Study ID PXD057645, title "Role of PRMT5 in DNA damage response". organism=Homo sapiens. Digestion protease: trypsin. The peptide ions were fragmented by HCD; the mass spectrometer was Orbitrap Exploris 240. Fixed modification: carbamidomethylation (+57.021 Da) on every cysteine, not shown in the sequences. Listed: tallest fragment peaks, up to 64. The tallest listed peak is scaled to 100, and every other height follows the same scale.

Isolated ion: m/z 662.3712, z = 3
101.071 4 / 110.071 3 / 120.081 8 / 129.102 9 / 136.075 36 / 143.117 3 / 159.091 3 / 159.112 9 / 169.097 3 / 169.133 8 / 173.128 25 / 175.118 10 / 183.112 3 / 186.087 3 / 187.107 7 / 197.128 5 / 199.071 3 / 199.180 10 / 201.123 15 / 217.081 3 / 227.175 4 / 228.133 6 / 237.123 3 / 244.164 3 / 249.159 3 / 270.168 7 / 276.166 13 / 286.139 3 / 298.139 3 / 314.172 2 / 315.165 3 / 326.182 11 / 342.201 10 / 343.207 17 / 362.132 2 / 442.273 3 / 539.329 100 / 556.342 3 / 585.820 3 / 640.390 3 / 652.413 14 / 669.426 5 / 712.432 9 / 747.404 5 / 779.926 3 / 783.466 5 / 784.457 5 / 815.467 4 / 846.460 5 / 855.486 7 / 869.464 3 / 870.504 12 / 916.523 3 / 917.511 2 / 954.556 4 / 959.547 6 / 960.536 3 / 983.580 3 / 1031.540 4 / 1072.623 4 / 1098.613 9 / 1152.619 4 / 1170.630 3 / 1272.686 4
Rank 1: SVQKLLDAVDTYIPVPAR
Confidence: high
PTMs: none
Elemental formula: C90H149N23O27
Calculated monoisotopic mass: 1984.0993 Da
Intensity explained: 65%
Protein: Elongation factor Tu, mitochondrial (TUFM, P49411)
Position in protein: 238-255
Neutral mass: 1984.092 Da
Assigned peaks: imm. Q at 101.071, imm. Y at 136.075, a2 at 159.112, b2-18 at 169.097, internal PV-28 at 169.133, y1 at 175.118, b2 at 187.107, internal PV at 197.128, internal DT-18 at 199.071, internal LL-28 at 199.180, internal DT at 217.081, internal LL at 227.175, internal VQ at 228.133, y5^2 at 270.168, internal DAV at 286.139, b3-17 at 298.139, b3 at 315.165, y3-17 at 326.182, internal LLD at 342.201, y3 at 343.207, y4 at 442.273, y5 at 539.329, b5 at 556.342, b11^2 at 585.820, y6 at 652.413, b6 at 669.426, b7 at 784.457, y7 at 815.467, b8 at 855.486, y8 at 916.523, b9 at 954.556, y9 at 1031.540, b11-18 at 1152.619, b11 at 1170.630